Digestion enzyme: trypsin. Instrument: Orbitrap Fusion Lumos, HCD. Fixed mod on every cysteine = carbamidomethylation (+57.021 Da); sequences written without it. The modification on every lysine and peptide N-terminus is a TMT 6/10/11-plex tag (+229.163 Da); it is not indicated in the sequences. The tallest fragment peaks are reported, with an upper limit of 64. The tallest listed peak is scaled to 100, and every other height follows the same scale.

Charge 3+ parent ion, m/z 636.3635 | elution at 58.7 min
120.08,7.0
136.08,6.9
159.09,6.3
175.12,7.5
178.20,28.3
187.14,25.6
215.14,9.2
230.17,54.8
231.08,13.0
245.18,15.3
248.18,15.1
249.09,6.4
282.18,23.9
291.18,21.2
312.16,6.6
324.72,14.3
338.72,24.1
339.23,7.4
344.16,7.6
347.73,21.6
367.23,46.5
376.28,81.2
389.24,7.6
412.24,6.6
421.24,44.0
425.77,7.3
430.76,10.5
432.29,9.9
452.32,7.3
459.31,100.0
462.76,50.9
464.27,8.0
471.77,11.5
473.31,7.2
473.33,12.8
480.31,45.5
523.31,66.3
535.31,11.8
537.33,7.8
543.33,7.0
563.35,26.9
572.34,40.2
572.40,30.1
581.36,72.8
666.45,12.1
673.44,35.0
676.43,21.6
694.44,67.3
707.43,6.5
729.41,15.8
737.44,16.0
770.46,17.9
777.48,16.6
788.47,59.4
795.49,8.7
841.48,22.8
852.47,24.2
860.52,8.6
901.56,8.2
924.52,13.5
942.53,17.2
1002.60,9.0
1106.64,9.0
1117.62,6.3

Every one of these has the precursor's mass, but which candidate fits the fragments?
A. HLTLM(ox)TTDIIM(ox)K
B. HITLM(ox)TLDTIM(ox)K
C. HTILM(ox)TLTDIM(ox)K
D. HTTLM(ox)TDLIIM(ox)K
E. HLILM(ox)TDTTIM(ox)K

HITLM(ox)TLDTIM(ox)K, option B. Ion matches (b and y): 12 for A, 14 for B, 12 for C, 3 for D and 6 for E.

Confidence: 99%
Peak assignments:
internal IT-CO 187.14
internal IT 215.14
cleaved tag 230.17
internal M(ox)T-H2O 231.08
internal M(ox)T 249.09
b3-H2O^2+ 282.18
b3^2+ 291.18
b4-H2O^2+ 338.72
a1 339.23
b4^2+ 347.73
b1 367.23
y1 376.28
b5-H2O^2+ 412.24
b5^2+ 421.24
a2 452.32
y2-CH4SO 459.31
b6-H2O^2+ 462.76
b6^2+ 471.77
b2 480.31
y2 523.31
b3-H2O 563.35
y3-CH4SO 572.40
b3 581.36
a4 666.45
y4-CH4SO 673.44
b4-H2O 676.43
b4 694.44
y4 737.44
b5-CH4SO 777.48
y5-CH4SO 788.47
b5 841.48
y5 852.47
y6-CH4SO 901.56
b6-H2O 924.52
b6 942.53
y7-CH4SO 1002.60
b8-CH4SO 1106.64